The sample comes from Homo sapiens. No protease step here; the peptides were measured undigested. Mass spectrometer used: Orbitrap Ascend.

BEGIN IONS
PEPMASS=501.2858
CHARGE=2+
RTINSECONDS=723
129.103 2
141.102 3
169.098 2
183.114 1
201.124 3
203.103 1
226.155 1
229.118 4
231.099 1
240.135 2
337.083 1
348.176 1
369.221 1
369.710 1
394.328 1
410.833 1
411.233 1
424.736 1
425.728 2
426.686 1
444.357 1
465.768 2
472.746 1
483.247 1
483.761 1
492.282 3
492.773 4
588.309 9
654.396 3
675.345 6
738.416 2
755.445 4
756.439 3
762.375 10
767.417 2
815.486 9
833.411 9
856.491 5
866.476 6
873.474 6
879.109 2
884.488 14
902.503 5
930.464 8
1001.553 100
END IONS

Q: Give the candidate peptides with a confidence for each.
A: KPKATQTEV
Probability: 99%

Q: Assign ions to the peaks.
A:
226.155 b2
229.118 y2-18
348.176 y3
369.221 b7-18^2
369.710 b7-17^2
492.282 prec-18^2
492.773 prec-17^2
654.396 b6
738.416 b7-17
755.445 b7
856.491 a8
866.476 b8-18
873.474 y8
884.488 b8

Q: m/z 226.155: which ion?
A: m/z 226.155, ion b2, the first 2 residues (KP), charge 1+.

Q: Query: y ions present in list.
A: y3 and y8.

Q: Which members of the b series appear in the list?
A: b2, b6, b7 and b8.

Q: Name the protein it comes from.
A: Endothelial lipase (LIPG, Q9Y5X9), residues 37 to 45.